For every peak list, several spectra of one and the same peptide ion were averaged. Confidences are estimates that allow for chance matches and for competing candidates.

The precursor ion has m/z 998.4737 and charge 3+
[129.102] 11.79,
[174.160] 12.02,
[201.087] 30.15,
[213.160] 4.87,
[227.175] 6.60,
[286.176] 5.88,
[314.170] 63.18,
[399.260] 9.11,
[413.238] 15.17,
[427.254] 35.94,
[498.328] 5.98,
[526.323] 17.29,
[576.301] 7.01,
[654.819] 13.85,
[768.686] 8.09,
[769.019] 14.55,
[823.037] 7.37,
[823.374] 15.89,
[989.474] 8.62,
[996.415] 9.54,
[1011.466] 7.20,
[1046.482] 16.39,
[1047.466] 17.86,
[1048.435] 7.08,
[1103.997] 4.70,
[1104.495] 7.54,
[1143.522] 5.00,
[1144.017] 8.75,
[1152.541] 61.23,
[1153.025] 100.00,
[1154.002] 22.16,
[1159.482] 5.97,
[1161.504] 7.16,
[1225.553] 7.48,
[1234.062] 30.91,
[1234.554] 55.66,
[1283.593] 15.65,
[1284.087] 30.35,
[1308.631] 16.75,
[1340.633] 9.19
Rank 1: AEIIVYPDAGHAFN(+0.98)ADYRPSYHAESAK [very likely, 90%]
Modified residues: deamidation on N14
Formula: C135H193N35O43
Calculated mass: 2992.3992 Da
Backbone bonds with an ion: 9 of 26
Peaks accounted for: 989.474 -> y9 | 1308.631 -> y11 | 654.819 -> y11^2 | 1011.466 -> y18^2 | 1104.495 -> y20^2 | 1153.025 -> y21^2 | 1234.554 -> y22^2 | 1284.087 -> y23^2 | 1340.633 -> y24^2 | 201.087 -> b2 | 314.170 -> b3 | 427.254 -> b4 | 526.323 -> b5 | 129.102 -> y1-H2O | 1144.017 -> y21-H2O^2 | 1225.553 -> y22-H2O^2 | 286.176 -> a3 | 399.260 -> a4 | 498.328 -> a5 | 213.160 -> int. IV | 227.175 -> int. II

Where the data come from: The biological source of the sample is Escherichia coli. Fragmentation type: HCD.